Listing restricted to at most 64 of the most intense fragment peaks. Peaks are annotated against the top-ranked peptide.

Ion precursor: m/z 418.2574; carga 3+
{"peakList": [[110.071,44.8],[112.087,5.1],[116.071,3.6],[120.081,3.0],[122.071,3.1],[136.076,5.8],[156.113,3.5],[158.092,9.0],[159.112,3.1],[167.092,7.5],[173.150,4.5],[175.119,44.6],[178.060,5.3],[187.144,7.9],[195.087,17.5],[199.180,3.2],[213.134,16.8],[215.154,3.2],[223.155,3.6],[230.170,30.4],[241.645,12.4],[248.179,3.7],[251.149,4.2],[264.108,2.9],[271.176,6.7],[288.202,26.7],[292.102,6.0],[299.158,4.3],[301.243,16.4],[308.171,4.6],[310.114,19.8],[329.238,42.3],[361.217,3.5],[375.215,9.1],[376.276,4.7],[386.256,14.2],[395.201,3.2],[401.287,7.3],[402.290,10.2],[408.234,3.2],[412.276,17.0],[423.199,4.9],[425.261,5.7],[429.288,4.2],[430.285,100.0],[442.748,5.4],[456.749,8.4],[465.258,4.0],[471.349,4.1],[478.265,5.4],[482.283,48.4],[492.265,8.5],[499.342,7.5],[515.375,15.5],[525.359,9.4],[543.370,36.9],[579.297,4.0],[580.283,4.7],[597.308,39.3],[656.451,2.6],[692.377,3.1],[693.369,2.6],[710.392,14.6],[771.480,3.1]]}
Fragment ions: 175.119 -> y1 +R | 288.202 -> y2 +L | 425.261 -> y3 +H | 213.134 -> y3++ | 482.283 -> y4 +G | 241.645 -> y4++ | 597.308 -> y5 +D | 299.158 -> y5++ | 710.392 -> y6 +L | 329.238 -> b1 +[TMT6plex]-V | 430.285 -> b2 +T | 543.370 -> b3 +I | 656.451 -> b4 +L | 771.480 -> b5 +D | 158.092 -> y1-NH3 | 271.176 -> y2-NH3 | 408.234 -> y3-NH3 | 465.258 -> y4-NH3 | 579.297 -> y5-H2O | 580.283 -> y5-NH3 | 692.377 -> y6-H2O | 693.369 -> y6-NH3 | 412.276 -> b2-H2O | 525.359 -> b3-H2O | 301.243 -> a1 | 402.290 -> a2 | 515.375 -> a3 | 167.092 -> internal-GH-CO | 195.087 -> internal-GH | 223.155 -> internal-HL-CO | 251.149 -> internal-HL | 308.171 -> internal-GHL | 310.114 -> internal-DGH | 423.199 -> internal-LDGH | 110.071 -> imm(H) | 112.087 -> imm(R-NH3) | 230.170 -> intact tag
Best match: [TMT6plex]-VTILDGHLR (secure)
Mods: a TMT 6/10/11-plex tag on the N-terminus
Molecular formula: C53[13C]4H98N15[15N]O15
Matched intensity: 82%
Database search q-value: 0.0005
Protein match: Conglutinin (CGN1, P23805)
Protein positions: 225-233
Species: Bos taurus
Stretches of unproven order: none

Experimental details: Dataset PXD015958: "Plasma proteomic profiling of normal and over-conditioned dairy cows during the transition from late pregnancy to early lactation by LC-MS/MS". The material is from Bos taurus. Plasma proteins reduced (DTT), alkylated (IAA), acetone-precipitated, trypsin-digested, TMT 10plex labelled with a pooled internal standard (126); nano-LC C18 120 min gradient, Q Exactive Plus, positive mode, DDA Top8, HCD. Recorded for this sample: strain: Holstein; material: blood plasma. Digestion of the proteins employed trypsin. The data come from Q Exactive Plus.